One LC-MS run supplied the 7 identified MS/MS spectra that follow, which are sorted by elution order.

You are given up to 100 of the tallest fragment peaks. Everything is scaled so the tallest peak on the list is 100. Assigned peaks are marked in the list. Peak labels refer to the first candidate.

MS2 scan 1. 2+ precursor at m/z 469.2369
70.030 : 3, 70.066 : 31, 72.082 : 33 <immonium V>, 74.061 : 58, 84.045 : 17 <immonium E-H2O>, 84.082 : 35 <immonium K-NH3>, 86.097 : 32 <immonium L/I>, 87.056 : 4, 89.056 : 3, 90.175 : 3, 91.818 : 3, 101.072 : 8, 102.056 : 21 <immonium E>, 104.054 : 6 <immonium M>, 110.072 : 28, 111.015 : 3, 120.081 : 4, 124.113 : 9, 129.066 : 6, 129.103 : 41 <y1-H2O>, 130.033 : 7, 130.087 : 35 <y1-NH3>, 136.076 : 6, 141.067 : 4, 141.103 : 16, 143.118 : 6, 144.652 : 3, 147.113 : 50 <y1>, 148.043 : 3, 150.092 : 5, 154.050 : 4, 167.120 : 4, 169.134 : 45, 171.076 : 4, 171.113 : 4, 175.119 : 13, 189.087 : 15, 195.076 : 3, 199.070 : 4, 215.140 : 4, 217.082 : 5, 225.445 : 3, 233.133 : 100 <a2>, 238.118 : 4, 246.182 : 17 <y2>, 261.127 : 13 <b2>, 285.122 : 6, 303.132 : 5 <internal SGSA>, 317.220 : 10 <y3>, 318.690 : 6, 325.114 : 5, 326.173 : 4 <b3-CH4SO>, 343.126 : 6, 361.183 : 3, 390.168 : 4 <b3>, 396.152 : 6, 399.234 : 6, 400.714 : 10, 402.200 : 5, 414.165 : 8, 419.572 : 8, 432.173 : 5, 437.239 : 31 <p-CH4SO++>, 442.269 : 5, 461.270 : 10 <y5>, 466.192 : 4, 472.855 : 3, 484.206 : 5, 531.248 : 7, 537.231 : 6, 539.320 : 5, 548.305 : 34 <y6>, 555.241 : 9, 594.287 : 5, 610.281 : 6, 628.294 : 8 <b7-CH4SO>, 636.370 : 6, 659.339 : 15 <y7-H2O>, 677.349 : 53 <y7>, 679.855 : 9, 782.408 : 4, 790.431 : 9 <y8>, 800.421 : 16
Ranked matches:
* M[+15.9949]IESGSAVK | 0.99
Modified residues: oxidation on M1; Molecular formula: C38H68N10O15S; Matched intensity: 54%; Observed mass: 936.459 Da

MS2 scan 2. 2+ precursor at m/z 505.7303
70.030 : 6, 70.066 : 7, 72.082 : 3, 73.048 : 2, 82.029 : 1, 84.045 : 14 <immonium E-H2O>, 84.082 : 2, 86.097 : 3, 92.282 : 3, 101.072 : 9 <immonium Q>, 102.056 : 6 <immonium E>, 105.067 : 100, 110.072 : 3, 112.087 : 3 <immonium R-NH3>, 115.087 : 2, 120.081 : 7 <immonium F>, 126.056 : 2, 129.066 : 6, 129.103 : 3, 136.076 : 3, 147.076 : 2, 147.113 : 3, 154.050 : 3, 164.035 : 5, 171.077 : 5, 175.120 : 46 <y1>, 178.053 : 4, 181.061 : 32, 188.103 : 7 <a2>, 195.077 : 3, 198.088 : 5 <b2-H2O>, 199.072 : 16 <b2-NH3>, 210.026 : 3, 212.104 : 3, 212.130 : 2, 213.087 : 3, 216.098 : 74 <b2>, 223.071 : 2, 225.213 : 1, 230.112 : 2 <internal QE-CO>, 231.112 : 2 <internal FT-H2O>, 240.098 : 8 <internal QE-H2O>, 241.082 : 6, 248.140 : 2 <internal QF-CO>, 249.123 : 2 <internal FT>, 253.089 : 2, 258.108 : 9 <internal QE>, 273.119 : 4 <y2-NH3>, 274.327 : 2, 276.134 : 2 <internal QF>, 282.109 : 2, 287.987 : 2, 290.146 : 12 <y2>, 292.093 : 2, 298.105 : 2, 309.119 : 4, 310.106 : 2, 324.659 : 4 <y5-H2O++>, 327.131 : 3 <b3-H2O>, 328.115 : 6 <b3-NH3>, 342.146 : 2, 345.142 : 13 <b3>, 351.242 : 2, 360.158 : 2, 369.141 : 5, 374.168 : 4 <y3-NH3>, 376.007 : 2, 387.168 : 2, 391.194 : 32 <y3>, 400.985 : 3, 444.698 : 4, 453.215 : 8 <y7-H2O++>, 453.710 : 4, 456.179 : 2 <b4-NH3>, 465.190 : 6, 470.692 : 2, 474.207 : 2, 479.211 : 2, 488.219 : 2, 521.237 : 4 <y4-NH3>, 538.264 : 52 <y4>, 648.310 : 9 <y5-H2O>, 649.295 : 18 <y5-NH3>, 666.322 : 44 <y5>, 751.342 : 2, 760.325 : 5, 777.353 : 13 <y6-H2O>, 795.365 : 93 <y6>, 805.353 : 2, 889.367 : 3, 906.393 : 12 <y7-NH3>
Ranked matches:
* SQEQFTDR | 0.99
Modified residues: none; Molecular formula: C41H63N13O17; Matched intensity: 65%; Observed mass: 1009.446 Da

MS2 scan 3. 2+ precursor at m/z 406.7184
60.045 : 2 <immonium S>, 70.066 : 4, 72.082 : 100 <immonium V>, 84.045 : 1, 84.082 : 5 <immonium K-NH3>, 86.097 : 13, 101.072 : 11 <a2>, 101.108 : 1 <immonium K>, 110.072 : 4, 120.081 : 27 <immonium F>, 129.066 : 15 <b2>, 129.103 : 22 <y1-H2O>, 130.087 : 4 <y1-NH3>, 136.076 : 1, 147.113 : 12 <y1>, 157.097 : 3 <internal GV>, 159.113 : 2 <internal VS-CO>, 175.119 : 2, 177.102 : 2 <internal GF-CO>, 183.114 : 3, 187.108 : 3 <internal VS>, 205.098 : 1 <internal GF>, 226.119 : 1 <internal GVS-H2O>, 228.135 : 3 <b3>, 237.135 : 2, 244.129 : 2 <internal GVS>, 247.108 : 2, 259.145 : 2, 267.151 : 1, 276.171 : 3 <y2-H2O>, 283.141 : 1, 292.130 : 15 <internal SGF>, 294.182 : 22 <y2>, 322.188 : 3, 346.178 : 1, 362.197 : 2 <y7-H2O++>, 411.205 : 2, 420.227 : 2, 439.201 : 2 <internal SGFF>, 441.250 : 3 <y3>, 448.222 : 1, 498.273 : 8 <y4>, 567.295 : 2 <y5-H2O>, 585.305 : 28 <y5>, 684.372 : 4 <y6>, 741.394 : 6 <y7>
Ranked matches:
* AGVSGFFK | 0.99
Modified residues: none; Molecular formula: C39H57N9O10; Matched intensity: 88%; Observed mass: 811.422 Da

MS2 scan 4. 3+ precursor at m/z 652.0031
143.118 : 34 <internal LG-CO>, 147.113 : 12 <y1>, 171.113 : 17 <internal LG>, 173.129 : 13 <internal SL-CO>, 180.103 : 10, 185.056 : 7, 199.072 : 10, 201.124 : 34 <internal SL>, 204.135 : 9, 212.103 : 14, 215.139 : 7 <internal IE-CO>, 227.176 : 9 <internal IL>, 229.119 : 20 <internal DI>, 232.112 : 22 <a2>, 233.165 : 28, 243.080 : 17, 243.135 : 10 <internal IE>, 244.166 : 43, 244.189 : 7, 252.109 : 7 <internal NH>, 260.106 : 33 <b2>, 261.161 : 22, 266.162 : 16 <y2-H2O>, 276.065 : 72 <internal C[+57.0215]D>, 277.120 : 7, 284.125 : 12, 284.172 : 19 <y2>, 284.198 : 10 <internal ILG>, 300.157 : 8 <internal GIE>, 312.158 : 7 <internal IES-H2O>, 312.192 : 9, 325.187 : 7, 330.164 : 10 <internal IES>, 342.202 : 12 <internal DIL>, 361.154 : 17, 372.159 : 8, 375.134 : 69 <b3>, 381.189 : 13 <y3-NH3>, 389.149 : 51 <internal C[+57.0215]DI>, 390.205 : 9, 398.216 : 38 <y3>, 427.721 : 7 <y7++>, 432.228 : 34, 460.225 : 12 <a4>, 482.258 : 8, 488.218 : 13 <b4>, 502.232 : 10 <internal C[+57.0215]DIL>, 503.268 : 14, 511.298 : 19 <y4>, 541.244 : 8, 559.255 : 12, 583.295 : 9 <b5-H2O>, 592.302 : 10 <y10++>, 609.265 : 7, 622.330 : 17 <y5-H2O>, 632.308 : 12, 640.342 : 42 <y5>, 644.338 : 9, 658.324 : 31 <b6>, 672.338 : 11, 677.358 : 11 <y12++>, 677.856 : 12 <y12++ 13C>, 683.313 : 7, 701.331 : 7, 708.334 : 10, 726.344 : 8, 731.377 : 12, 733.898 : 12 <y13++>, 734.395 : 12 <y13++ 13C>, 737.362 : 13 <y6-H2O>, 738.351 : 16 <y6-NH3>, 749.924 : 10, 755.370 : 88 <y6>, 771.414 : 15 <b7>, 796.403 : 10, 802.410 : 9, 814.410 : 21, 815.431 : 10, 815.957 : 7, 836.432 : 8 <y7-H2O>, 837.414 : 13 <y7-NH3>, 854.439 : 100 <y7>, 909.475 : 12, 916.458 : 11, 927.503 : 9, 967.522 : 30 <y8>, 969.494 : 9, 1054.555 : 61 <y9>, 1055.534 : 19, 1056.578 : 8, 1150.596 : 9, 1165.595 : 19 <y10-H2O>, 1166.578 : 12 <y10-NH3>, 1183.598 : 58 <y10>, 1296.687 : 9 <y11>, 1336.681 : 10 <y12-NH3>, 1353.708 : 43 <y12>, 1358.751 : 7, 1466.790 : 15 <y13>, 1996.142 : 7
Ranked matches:
* VC[+57.0215]DILGIESLVDEINHK | 0.99
Modified residues: carbamidomethylation on C2; Molecular formula: C84H140N22O29S; Matched intensity: 70%; Observed mass: 1952.987 Da

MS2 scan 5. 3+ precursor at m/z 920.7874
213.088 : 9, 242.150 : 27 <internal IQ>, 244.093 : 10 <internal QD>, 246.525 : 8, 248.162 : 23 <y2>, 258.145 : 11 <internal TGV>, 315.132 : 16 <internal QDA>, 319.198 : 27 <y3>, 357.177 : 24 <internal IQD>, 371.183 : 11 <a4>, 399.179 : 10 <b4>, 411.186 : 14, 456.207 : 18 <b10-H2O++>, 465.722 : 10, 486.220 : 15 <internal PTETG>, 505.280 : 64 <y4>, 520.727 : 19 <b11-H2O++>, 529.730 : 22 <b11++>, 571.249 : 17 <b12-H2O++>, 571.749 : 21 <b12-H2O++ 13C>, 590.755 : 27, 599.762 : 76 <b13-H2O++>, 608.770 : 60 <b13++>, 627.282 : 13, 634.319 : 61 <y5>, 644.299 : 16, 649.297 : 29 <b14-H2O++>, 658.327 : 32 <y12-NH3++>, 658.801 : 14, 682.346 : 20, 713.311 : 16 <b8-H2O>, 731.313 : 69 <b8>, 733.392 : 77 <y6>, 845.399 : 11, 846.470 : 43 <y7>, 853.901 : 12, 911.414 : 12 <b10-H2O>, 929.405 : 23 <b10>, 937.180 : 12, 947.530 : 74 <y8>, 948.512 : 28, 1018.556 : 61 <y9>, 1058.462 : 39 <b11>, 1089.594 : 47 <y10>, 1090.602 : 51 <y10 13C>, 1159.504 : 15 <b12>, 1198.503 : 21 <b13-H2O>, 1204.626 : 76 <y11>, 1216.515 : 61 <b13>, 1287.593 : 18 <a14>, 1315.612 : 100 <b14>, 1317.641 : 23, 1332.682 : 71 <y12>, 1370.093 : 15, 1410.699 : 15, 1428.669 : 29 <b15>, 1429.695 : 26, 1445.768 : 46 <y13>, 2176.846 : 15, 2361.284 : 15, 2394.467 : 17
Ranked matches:
* GFGHSTGSPTETGVIQDAATLVEWATK | 0.99
Modified residues: none; Molecular formula: C121H186N32O42; Matched intensity: 83%; Observed mass: 2759.340 Da

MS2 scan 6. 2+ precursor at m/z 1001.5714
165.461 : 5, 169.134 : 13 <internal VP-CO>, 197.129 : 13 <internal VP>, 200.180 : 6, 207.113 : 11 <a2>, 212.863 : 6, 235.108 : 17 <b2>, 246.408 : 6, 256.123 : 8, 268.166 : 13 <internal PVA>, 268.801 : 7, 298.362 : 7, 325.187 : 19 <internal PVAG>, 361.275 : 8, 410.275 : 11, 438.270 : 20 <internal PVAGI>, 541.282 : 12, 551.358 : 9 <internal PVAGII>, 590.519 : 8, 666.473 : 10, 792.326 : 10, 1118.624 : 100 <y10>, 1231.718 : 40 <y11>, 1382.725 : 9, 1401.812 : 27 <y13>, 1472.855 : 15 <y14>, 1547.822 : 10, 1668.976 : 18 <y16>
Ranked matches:
* SFVPVAGIIPFVTVSEALR | 0.90
Modified residues: none; Molecular formula: C95H152N22O25; Matched intensity: 72%; Observed mass: 2001.128 Da

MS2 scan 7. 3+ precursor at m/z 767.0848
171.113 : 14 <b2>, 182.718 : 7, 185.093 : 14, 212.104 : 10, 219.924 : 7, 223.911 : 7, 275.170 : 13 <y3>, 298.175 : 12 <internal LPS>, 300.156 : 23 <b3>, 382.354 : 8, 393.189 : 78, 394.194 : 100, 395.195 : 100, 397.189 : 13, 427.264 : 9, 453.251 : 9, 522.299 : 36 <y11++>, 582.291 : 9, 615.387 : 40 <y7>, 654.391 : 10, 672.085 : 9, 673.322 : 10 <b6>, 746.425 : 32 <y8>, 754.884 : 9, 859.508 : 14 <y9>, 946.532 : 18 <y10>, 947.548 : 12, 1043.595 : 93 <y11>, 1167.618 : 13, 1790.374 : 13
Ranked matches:
* GLEIMELGAGTALPSIMGGLLGAK | 0.90
Modified residues: none; Molecular formula: C101H175N25O31S2; Matched intensity: 41%; Observed mass: 2298.233 Da

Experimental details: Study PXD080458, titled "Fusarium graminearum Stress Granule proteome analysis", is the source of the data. Sample organism: Fusarium graminearum. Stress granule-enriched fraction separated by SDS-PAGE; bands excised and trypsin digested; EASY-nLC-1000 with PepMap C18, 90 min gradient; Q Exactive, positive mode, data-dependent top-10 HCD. Sample details: extract: stress granule-enriched fraction. The digest was prepared with trypsin. Instrument = Q Exactive.